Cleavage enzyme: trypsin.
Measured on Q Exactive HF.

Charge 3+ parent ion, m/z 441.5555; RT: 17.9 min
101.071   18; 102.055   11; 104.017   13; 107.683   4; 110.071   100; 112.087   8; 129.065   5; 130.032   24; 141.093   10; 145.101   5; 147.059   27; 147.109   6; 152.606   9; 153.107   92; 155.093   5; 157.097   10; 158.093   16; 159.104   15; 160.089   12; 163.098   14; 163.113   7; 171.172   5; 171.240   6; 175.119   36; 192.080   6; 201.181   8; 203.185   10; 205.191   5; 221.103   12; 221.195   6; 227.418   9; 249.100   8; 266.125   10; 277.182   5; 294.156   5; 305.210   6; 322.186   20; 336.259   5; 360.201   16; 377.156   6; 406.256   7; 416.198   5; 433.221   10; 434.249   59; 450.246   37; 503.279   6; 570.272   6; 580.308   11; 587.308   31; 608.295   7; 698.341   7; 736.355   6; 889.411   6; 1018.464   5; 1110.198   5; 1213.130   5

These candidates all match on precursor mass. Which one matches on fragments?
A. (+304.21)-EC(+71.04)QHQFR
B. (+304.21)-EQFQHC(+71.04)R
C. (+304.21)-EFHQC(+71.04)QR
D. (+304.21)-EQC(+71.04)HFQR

Answer A: (+304.21)-EC(+71.04)QHQFR.

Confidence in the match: 90%
Assignments: y(1) 175.119, y(2) 322.186, y(3) 450.246, y(4) 587.308, y(4)^2 294.156, y(6) 889.411, b(1) 434.249, b(2) 608.295, b(3) 736.355, y(1)-NH3 158.093, y(3)-NH3 433.221, y(4)-NH3 570.272, y(5)-NH3 698.341, a(1) 406.256, a(2) 580.308, internal-QH 266.125, immonium Q 101.071, immonium E 102.055, immonium H 110.071, immonium R-NH3 112.087, tag ion 305.210